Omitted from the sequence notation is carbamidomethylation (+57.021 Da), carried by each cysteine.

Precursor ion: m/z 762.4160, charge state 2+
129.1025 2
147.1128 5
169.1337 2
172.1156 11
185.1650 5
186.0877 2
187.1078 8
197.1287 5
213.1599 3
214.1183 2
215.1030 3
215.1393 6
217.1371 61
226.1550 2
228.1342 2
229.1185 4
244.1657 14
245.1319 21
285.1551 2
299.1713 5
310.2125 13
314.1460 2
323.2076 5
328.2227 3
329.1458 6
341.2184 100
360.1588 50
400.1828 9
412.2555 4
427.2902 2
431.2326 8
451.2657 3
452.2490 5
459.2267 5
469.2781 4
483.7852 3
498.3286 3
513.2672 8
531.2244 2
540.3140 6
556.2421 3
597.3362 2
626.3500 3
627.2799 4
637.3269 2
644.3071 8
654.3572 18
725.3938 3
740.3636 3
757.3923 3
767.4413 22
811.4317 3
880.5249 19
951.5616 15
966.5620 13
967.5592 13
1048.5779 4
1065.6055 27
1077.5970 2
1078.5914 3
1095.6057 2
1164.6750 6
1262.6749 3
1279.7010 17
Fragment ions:
129.1025: y1-H2O
147.1128: y1
186.0877: internal NA
187.1078: internal DV-CO
214.1183: internal VN
215.1030: internal DV
217.1371: a2
226.1550: y2-H2O
228.1342: internal IN
229.1185: internal ID
244.1657: y2
245.1319: b2
285.1551: internal VNA
299.1713: internal NAL
314.1460: internal NAQ
323.2076: y3-H2O
329.1458: internal DVN
341.2184: y3
360.1588: b3
400.1828: internal DVNA
412.2555: internal NALI
431.2326: a4
451.2657: y4-H2O
452.2490: y4-NH3
459.2267: b4
469.2781: y4
540.3140: y5
556.2421: b5-NH3
627.2799: b6-NH3
637.3269: y6-NH3
644.3071: b6
654.3572: y6
740.3636: b7-NH3
757.3923: b7
767.4413: y7
880.5249: y8
951.5616: y9
1048.5779: y10-NH3
1065.6055: y10
1164.6750: y11
1279.7010: y12
Proposed sequence: MIDVNALINAQPPK
Confidence: near certain, 99%
Next best: none in contention
PTMs: none; Share of listed intensity explained: 81%; Cleavages seen: 12 of 13; Source protein: Slr0147 protein (slr0147, P74446); Neutral mass: 1522.817 Da

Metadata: The analysed material came from Synechocystis sp. PCC 6803 substr. GT-I. Sample conditions: strain: PCC 6803 substrain GT-I; material: cells; medium: BG-11; setting: turbidostat photobioreactor, artificial day-night light regime, 7% CO2. The digesting enzyme was trypsin. Note that the data were acquired on Q Exactive HF with HCD fragmentation.